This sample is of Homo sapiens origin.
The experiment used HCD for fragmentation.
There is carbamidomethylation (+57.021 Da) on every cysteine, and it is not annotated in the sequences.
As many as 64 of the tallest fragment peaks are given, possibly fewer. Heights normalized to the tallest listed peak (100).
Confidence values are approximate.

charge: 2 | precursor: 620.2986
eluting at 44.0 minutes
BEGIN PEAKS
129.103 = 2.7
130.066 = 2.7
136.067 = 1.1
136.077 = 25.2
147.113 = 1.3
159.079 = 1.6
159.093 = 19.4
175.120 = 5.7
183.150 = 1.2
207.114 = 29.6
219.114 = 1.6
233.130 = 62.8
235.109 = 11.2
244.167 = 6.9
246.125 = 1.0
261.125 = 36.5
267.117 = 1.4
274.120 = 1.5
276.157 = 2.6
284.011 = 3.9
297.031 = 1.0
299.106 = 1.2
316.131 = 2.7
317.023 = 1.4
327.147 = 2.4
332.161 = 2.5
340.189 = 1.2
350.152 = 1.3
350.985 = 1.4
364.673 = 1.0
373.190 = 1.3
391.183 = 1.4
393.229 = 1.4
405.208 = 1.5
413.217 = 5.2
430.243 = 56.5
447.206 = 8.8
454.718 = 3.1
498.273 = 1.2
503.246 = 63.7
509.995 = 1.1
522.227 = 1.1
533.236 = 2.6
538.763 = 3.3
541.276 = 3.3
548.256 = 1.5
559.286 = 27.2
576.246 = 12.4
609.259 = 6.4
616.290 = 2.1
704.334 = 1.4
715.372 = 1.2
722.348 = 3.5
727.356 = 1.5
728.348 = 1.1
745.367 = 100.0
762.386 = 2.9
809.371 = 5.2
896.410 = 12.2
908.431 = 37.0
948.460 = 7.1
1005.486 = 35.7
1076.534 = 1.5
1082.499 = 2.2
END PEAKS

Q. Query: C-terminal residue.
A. R, that is, arginine.

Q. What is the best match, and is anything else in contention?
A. YAPYWEPSAR (very high)

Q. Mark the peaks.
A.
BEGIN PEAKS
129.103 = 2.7 ?
130.066 = 2.7 ?
136.067 = 1.1 ?
136.077 = 25.2 Imm-Y
147.113 = 1.3 ?
159.079 = 1.6 internal SA
159.093 = 19.4 Imm-W
175.120 = 5.7 y1
183.150 = 1.2 ?
207.114 = 29.6 a2
219.114 = 1.6 ?
233.130 = 62.8 internal PY-CO
235.109 = 11.2 b2
244.167 = 6.9 ?
246.125 = 1.0 ?
261.125 = 36.5 internal PY
267.117 = 1.4 ?
274.120 = 1.5 ?
276.157 = 2.6 ?
284.011 = 3.9 ?
297.031 = 1.0 ?
299.106 = 1.2 ?
316.131 = 2.7 internal WE
317.023 = 1.4 ?
327.147 = 2.4 ?
332.161 = 2.5 b3
340.189 = 1.2 ?
350.152 = 1.3 internal YW
350.985 = 1.4 ?
364.673 = 1.0 y6-NH3++
373.190 = 1.3 y6++
391.183 = 1.4 ?
393.229 = 1.4 ?
405.208 = 1.5 ?
413.217 = 5.2 y4-NH3
430.243 = 56.5 y4
447.206 = 8.8 internal PYW
454.718 = 3.1 y7++
498.273 = 1.2 ?
503.246 = 63.7 y8++
509.995 = 1.1 ?
522.227 = 1.1 ?
533.236 = 2.6 ?
538.763 = 3.3 y9++
541.276 = 3.3 y5-H2O
548.256 = 1.5 ?
559.286 = 27.2 y5
576.246 = 12.4 internal PYWE
609.259 = 6.4 ?
616.290 = 2.1 ?
704.334 = 1.4 ?
715.372 = 1.2 ?
722.348 = 3.5 ?
727.356 = 1.5 y6-H2O
728.348 = 1.1 ?
745.367 = 100.0 y6
762.386 = 2.9 ?
809.371 = 5.2 ?
896.410 = 12.2 ?
908.431 = 37.0 y7
948.460 = 7.1 ?
1005.486 = 35.7 y8
1076.534 = 1.5 ?
1082.499 = 2.2 ?
END PEAKS

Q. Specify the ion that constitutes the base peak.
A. You are looking at y6 at m/z 745.367, which corresponds to the last 6 residues (WEPSAR), charge 1+.

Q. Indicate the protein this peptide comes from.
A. Glycerol kinase 2 (GK2, Q14410), residues 368 to 377 (not unique: other genes encoding it, 2).